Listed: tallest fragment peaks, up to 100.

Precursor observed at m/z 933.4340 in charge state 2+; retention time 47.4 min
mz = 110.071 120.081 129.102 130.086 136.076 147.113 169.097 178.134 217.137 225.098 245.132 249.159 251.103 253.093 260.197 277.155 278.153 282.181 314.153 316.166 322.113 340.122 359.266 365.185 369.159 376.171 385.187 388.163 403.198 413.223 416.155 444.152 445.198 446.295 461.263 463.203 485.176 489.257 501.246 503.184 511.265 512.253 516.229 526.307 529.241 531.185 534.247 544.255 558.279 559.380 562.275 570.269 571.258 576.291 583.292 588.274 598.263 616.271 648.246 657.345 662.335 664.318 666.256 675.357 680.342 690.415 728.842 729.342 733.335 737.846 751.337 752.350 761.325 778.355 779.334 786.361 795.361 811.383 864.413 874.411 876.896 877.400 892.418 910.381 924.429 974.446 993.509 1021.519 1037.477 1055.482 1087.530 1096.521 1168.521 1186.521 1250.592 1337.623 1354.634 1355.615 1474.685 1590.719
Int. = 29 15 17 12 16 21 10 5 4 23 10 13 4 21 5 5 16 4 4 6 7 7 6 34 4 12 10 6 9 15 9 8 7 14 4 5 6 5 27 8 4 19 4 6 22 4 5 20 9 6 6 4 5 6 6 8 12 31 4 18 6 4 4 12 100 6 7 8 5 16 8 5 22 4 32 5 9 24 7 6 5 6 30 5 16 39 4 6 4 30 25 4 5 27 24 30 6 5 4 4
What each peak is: 110.071: immonium H; 120.081: immonium F; 129.102: y1-H2O; 130.086: y1-NH3; 136.076: immonium Y; 147.113: y1; 169.097: int(PA); 225.098: int(HS); 249.159: a2; 251.103: int(SY); 253.093: int(N(deam)H); 277.155: b2; 278.153: y2; 316.166: int(PAF); 322.113: int(N(deam)HS-H2O); 340.122: int(N(deam)HS); 365.185: y3; 388.163: int(HSY); 403.198: int(PAFS); 416.155: int(YN(deam)H); 463.203: int(YMPA); 501.246: a4; 503.184: int(YN(deam)HS); 512.253: y4; 529.241: b4; 571.258: int(YIYM); 583.292: y5; 588.274: a5; 598.263: b5-H2O; 616.271: b5; 662.335: y6-H2O; 680.342: y6; 728.842: y12-H2O^2; 729.342: y12-H2O^2 13C; 737.846: y12^2; 751.337: b12^2; 761.325: b6-H2O; 779.334: b6; 795.361: y13^2; 811.383: y7; 874.411: b7-H2O; 876.896: y14^2; 877.400: y14^2 13C; 892.418: b7; 924.429: parent-H2O^2; 974.446: y8; 1037.477: b8-H2O; 1055.482: b8; 1087.530: y9; 1168.521: b9-H2O; 1186.521: b9; 1250.592: y10; 1337.623: y11; 1474.685: y12
Ranked matches:
- IYN(deam)HSYIYMPAFSMK 99%
Modified residues: deamidation on N3; Elemental formula: C88H124N18O23S2; Monoisotopic mass: 1864.8528 Da; Precursor mass error: +0.3 ppm; Share of listed intensity explained: 75%; Cleavages seen: 14 of 14; Protein: Alpha-N-acetylneuraminide alpha-2,8-sialyltransferase (ST8SIA1, Q92185); Species: Homo sapiens; Measured neutral mass: 1864.853 Da; Order not shown by the fragments: none

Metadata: Source species: Homo sapiens. The digesting enzyme was trypsin. Ion dissociation was performed by HCD.